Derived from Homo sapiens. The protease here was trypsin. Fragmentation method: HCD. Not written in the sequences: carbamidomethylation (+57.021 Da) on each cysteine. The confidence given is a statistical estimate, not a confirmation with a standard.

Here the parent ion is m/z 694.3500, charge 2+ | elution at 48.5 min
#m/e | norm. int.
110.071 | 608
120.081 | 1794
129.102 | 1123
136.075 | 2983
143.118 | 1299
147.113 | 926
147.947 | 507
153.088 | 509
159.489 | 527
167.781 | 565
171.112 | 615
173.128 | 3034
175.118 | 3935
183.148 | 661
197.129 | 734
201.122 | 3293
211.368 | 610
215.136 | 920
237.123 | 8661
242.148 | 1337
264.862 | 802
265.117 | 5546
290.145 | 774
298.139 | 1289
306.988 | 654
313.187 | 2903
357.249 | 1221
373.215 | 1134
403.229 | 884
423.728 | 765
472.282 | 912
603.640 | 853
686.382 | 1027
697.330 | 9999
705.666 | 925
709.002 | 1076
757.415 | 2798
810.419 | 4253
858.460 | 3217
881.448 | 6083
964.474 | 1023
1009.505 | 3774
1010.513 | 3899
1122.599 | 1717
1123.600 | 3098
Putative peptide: TYLQALPYFDR via the M+1 peak
Reliability: probable
Modifications: none
Share of listed intensity explained: 64%
Bond coverage: 7 of 10
Taxon: Homo sapiens
Interpreted peaks: 120.081 F immonium; 136.075 Y immonium; 175.118 y1; 237.123 a2; 242.148 int(LQ); 265.117 b2; 290.145 y2; 313.187 int(LQA); 697.330 y5; 810.419 y6; 881.448 y7; 1009.505 y8; 1010.513 y8 isotope; 1122.599 y9; 1123.600 y9 isotope